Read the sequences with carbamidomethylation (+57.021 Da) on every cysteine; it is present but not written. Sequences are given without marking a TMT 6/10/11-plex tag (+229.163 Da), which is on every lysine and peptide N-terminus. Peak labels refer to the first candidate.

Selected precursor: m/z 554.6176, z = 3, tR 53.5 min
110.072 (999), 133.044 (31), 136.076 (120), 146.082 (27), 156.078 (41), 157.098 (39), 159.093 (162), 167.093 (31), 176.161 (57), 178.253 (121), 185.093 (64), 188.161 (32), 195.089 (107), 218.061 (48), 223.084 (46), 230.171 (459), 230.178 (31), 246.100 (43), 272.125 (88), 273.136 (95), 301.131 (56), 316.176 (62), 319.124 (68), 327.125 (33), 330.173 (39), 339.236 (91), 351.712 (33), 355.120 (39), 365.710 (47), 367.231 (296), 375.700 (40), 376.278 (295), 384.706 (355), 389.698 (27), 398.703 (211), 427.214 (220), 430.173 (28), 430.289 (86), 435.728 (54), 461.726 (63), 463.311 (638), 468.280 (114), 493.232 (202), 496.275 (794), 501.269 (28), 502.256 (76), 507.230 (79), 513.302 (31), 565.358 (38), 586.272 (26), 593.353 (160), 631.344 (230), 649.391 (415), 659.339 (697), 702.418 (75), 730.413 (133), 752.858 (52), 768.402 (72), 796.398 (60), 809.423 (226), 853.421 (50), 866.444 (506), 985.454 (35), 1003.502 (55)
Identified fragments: 376.278: y1 +K, 463.311: y2 +S, 649.391: y3 +W, 809.423: y4 +C, 866.444: y5 +G, 1003.502: y6 +H, 502.256: y6^2+, 367.231: b1 +H, 496.275: b2 +E, 659.339: b3 +Y, 330.173: b3^2+, 796.398: b4 +H, 398.703: b4^2+, 853.421: b5 +G, 427.214: b5^2+, 507.230: b6^2+ +C, 389.698: b4-18^2+, 339.236: a1, 468.280: a2, 631.344: a3, 768.402: a4, 167.093: int(HG-28), 195.089: int(HG), 218.061: int(GC), 273.136: int(YH-28), 301.131: int(YH), 355.120: int(HGC), 430.173: int(EYH), 110.072: immonium H, 133.044: immonium C(cam), 136.076: immonium Y, 159.093: immonium W, 230.171: intact tag
Sequence: HEYHGCWSK
Estimated probability: 99%
Elemental formula: C69[13C]8H110N18[15N]2O19S
Monoisotopic mass: 1660.8186 Da
Precursor error: +7.4 ppm
Intensity explained: 77%
Backbone bonds with an ion: 8 of 8
Source protein: Endoribonuclease YoeB (Dhaf_2605, B8FVC3)
Position in protein: 50-58
Measured neutral mass: 1660.831 Da
Residues the ladder does not order: none

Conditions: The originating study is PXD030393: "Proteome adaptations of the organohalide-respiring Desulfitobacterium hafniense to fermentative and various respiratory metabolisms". The origin of the sample is Desulfitobacterium hafniense DCB-2. Proteolysis: trypsin. These are HCD spectra acquired on Orbitrap Fusion Lumos.